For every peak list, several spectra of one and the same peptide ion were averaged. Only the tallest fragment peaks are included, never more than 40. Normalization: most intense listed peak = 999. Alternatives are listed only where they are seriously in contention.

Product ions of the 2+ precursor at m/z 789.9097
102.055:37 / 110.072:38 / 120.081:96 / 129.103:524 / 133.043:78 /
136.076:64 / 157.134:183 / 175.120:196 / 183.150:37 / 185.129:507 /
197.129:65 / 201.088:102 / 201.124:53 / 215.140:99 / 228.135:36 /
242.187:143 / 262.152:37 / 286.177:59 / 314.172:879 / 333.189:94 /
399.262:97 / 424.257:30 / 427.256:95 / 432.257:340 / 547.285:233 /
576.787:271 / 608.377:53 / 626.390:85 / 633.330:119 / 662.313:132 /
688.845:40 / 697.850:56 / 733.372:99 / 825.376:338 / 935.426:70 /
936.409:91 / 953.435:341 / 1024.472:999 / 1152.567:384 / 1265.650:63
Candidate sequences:
#1 IAEIKAQYDDVASR (0.99)
Modified residues: none; Formula: C68H111N19O24; Calculated monoisotopic mass: 1577.8049 Da; Intensity explained: 85%; Backbone bonds with an ion: 13 of 13; From protein: Keratin, type II cuticular Hb5 (KRT85, P78386); Location: 292-305; Protein's organism: Homo sapiens
Annotation:
ion	m/z
y9	1024.47
b3	314.17
b2	185.13
y10	1152.57
y8	953.44
y4	432.26
y7	825.38
y10^2	576.79
y5	547.29
y1	175.12
a2	157.13
int(IK)	242.19
y6	662.31
y11^2	633.33
int(AE)	201.09
y13^2	733.37
a4	399.26
b4	427.26
y3	333.19
y8-NH3	936.41
b6	626.39
y8-H2O	935.43
imm Y	136.08
y11	1265.65
a3	286.18
y12^2	697.85
b6-H2O	608.38
y12-H2O^2	688.85
imm E	102.06
y2	262.15

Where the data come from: Source species: Homo sapiens. Fragmented by HCD.